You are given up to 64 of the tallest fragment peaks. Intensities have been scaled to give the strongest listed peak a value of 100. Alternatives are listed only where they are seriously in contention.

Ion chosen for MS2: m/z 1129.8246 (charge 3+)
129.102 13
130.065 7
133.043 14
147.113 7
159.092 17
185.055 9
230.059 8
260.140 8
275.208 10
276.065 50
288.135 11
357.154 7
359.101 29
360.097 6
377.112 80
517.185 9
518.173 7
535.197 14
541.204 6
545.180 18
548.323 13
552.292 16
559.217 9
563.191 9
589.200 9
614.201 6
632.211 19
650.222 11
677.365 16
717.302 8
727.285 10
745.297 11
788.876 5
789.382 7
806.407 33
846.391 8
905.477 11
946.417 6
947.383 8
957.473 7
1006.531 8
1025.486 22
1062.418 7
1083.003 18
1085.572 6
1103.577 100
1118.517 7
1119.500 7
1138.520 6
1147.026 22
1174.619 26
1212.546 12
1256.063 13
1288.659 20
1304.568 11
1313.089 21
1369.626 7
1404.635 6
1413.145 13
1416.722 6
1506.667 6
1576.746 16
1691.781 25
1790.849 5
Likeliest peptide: C[+57.0215]DTWSINSMGADGTTVDC[+57.0215]QNAPTVEEC[+57.0215]LKK
Confidence: 0.99
Mods: carbamidomethylation on C1, carbamidomethylation on C18 and carbamidomethylation on C27; Elemental formula: C137H219N39O53S4; Calculated monoisotopic mass: 3386.4523 Da; Bond coverage: 25 of 29; Measured neutral mass: 3386.452 Da
Explained peaks:
1103.577  y9
377.112  b3
276.065  b2
806.407  y6
359.101  b3-H2O
1174.619  y10
1691.781  y14
1025.486  y18++
1147.026  y21++
1313.089  y24++
1288.659  y11
632.211  b5-H2O
1083.003  y19++
545.180  b4-H2O
159.092  imm W
1576.746  y13
552.292  y9++
677.365  y5
535.197  a4
133.043  a1
129.102  y1-H2O
1413.145  y26++
1256.063  y23++
548.323  y4
1212.546  y22++
745.297  b6-H2O
1304.568  y24-NH3++
650.222  b5
905.477  y7
288.135  internal TW
275.208  y2
563.191  b4
260.140  internal TW-CO
846.391  y14++
1006.531  y8
147.113  y1
1118.517  y20++
1369.626  y25++
789.382  y6-NH3
1138.520  y21-NH3++
1416.722  y12
1404.635  y26-NH3++
1085.572  y9-H2O
1790.849  y15
788.876  y13++

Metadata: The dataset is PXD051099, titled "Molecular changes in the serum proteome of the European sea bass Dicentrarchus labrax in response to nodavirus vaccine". Origin (species): Dicentrarchus labrax. Recorded for this sample: material: blood serum. Cleavage enzyme: trypsin. Note that the instrument was Orbitrap Exploris 480.